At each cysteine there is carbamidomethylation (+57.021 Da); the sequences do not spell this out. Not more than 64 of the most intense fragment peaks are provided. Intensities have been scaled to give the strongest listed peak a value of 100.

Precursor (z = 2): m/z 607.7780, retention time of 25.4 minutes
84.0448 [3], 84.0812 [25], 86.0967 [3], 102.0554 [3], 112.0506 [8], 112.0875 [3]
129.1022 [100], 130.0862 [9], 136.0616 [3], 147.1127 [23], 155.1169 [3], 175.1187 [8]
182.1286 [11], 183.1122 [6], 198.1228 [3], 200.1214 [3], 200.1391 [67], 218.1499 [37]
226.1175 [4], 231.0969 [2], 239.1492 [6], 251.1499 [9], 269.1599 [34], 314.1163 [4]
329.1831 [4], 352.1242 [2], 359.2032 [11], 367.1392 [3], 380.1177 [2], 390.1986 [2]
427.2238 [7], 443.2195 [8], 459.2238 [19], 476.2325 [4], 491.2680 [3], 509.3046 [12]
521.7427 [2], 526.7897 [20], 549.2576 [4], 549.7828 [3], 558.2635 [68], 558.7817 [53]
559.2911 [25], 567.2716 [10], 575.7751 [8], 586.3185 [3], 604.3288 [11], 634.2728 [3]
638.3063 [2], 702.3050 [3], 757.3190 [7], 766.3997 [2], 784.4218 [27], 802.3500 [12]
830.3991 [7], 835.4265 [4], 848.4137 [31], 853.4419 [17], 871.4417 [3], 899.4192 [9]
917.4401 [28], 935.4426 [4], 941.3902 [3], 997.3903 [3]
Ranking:
1. AKS[Phospho]PM[Oxidation]KEEAK [99%]
Formula: C47H84N13O20PS
Precursor mass error: +0.0 ppm
Explained intensity: 64%
Backbone bonds with an ion: 6 of 9
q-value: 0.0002
Neutral mass: 1213.541 Da
Residues whose order the peaks leave open: A1-K2, P4-M5
Marked peaks:
immonium E-H2O	84.0448
immonium K-NH3	84.0812
immonium E	102.0554
y(1)-H2O	129.1022
y(1)-NH3	130.0862
y(1)	147.1127
b(2)-H2O	182.1286
b(2)-NH3	183.1122
b(2)	200.1391
y(2)	218.1499
b(3)-H3PO4	269.1599
y(3)-H2O	329.1831
b(3)	367.1392
y(8)-H3PO4++	459.2238
y(4)	476.2325
precursor-H3PO4++	558.7817
precursor-CH4SO++	575.7751
y(5)-H2O	586.3185
y(5)	604.3288
y(7)-CH4SO	784.4218
y(7)-H2O	830.3991
y(7)	848.4137
b(8)-H3PO4	899.4192
y(8)-H3PO4	917.4401
b(8)	997.3903

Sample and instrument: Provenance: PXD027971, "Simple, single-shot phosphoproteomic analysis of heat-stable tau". The study's record names Macaca mulatta and Rattus norvegicus. The study develops an antibody-free, single-shot LC-MS/MS method to profile phosphorylation across the whole heat-stable tau protein, first in young versus aged rat frontal cortex and then in rhesus macaque prefrontal cortex. Macaques of different ages, young (<18 years) and aged (>18 years), including an aged animal with known low tau phosphorylation, were analysed. Each sample was run as total lysate and after TiO2 phosphopeptide enrichment, using either DTT or TCEP reduction. Conditions of this sample: material: dorsolateral prefrontal cortex; time: 15.5 years of age; age group: young; extract: heat-stable fraction, TiO2 phosphopeptide enrichment. Protease used: trypsin. The instrument was Q Exactive.